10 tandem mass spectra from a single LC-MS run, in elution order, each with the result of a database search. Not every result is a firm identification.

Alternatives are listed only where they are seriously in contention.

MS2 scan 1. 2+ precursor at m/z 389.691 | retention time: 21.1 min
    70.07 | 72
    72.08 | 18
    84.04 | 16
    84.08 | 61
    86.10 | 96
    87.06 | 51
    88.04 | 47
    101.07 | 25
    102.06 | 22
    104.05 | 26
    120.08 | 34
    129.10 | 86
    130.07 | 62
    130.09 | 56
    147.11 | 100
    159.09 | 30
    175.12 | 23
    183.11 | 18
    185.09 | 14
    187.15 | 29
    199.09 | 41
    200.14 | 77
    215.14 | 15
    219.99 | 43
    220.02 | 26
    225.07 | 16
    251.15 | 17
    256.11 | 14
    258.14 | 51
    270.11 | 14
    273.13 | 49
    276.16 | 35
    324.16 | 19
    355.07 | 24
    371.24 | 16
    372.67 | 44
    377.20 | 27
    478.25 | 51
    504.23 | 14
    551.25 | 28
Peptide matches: {"NLSGMEK": 0.70}
Labelled peaks:
y1: 147.11
L/I immonium: 86.10
y1-H2O: 129.10
a2: 200.14
K-NH3 immonium: 84.08
y1-NH3: 130.09
y2-H2O: 258.14
a1: 87.06
y2: 276.16
y5: 551.25
M immonium: 104.05
E immonium: 102.06
y6-NH3²⁺: 324.16
E-H2O immonium: 84.04

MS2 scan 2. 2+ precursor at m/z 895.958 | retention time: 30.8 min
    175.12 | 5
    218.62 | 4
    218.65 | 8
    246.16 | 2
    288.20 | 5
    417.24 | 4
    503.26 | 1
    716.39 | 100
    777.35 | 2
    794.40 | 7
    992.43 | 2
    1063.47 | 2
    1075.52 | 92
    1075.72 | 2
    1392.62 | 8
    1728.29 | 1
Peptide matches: unidentified

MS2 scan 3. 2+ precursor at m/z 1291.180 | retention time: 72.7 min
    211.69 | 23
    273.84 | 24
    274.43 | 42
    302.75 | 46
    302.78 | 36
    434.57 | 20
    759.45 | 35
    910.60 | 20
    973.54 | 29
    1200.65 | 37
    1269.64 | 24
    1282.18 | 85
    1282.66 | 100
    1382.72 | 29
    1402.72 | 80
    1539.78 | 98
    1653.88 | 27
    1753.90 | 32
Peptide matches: unknown

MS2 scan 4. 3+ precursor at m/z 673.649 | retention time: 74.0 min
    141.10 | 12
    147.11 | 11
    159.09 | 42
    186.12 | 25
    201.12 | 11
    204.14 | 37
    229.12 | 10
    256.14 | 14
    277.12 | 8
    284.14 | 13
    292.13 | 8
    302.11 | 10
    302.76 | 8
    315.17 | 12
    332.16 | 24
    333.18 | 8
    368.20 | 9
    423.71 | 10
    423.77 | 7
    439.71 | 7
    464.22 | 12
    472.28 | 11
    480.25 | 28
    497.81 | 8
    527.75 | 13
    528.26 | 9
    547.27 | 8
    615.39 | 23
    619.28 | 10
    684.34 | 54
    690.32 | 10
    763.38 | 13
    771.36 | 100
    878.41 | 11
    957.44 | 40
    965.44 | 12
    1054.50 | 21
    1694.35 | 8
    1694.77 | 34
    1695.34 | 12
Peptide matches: unknown

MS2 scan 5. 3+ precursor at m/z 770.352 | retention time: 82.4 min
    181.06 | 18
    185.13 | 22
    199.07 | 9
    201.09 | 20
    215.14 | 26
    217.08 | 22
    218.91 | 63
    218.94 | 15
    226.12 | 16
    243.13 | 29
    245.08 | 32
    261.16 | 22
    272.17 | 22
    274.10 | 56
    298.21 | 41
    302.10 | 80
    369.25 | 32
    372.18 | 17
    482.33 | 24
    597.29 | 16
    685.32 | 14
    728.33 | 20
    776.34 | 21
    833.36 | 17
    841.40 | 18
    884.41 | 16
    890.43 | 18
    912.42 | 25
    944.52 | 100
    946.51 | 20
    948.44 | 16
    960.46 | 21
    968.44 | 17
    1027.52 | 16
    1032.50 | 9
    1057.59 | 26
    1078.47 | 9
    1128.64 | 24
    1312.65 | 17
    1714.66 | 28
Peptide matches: unidentified

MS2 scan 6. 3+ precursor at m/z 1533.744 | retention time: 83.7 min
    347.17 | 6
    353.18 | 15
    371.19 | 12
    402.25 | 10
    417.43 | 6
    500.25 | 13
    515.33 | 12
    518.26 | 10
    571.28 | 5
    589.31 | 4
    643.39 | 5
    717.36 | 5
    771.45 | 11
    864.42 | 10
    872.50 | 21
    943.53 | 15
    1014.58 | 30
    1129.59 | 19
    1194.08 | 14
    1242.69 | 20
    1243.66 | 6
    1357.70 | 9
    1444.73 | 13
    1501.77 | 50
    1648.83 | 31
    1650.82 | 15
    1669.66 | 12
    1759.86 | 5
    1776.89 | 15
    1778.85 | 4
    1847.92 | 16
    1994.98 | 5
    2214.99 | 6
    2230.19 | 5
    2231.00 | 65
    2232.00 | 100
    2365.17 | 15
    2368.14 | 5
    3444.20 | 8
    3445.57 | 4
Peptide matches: unknown

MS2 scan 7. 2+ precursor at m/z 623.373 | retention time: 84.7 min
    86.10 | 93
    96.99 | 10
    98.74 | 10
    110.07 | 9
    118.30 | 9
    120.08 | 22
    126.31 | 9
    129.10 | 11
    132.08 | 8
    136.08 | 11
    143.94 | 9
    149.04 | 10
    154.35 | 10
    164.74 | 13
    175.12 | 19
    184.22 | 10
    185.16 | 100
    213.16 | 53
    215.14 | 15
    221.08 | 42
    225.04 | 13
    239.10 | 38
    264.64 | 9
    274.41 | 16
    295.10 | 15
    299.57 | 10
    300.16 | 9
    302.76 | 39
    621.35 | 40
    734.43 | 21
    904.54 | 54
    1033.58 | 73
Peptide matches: {"VLEGLLWLFR": 0.90}
Labelled peaks:
a2: 185.16
L/I immonium: 86.10
y8: 1033.58
y7: 904.54
b2: 213.16
y4: 621.35
F immonium: 120.08
y5: 734.43
y1: 175.12

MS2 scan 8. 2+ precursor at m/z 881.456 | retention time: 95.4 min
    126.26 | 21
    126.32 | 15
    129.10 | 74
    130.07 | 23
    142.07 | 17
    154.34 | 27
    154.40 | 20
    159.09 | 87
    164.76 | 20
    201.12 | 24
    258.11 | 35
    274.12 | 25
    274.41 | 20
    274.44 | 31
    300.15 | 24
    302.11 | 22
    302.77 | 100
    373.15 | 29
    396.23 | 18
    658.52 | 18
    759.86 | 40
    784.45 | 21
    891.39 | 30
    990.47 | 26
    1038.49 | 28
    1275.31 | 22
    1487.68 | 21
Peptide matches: unidentified

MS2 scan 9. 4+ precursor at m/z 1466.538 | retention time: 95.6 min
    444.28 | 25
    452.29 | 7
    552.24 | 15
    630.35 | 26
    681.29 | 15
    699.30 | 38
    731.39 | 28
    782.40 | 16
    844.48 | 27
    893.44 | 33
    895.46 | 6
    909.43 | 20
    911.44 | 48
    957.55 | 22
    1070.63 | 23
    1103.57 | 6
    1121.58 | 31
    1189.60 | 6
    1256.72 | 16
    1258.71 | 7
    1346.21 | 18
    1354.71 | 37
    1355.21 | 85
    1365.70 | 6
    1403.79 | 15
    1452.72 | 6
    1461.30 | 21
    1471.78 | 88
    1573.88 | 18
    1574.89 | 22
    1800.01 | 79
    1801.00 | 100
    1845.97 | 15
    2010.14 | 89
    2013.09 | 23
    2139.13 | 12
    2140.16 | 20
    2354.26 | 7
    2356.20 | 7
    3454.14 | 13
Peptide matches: no confident match

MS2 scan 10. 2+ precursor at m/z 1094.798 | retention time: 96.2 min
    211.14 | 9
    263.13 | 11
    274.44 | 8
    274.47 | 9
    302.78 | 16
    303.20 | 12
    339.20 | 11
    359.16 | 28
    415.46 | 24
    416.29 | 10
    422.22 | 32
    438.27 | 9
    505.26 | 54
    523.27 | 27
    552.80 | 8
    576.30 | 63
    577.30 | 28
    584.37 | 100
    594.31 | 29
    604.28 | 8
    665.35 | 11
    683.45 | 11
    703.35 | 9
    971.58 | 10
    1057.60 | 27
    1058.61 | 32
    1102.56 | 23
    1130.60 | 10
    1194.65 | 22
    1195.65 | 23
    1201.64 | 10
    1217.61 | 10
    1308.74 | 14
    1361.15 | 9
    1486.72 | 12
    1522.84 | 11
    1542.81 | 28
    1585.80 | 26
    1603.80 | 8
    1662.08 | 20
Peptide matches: unknown

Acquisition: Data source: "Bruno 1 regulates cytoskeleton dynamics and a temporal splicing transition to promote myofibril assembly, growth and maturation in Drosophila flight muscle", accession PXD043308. The sample was sourced from Drosophila melanogaster. Sample conditions: material: flight muscle. Digestion enzyme: trypsin. Mass spectrometer Q Exactive HF, fragmentation HCD.